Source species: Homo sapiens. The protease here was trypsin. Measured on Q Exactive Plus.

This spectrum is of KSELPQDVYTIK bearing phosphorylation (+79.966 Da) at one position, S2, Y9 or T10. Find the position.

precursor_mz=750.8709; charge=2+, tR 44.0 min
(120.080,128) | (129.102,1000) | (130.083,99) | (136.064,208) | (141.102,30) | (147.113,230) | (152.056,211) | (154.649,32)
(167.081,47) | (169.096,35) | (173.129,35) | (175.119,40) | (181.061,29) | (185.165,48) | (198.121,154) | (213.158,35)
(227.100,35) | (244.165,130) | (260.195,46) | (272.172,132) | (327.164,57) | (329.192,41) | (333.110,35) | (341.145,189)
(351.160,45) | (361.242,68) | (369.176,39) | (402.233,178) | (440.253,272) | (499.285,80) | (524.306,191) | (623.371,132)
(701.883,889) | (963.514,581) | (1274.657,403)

S2 is the modified position, so the peptide reads KS(+79.97)ELPQDVYTIK. A modification at S2 accounts for y4 at 524.306, y5 at 623.371 and y8 at 963.514, whereas one at Y9 does not. Compatible with y4 at 524.306, y5 at 623.371 and y8 at 963.514: S2. Not compatible: T10.

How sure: 0.99
Annotation: {"y1 +K": 147.113, "y2 +I": 260.195, "y3 +T": 361.242, "y4 +Y": 524.306, "y5 +V": 623.371, "y8 +PQD": 963.514, "y1-H2O": 129.102, "y11-H3PO4": 1274.657, "b2-H3PO4": 198.121, "b3-H3PO4": 327.164, "b4-H3PO4": 440.253, "prec-H3PO4^2+": 701.883, "PQD internal": 341.145}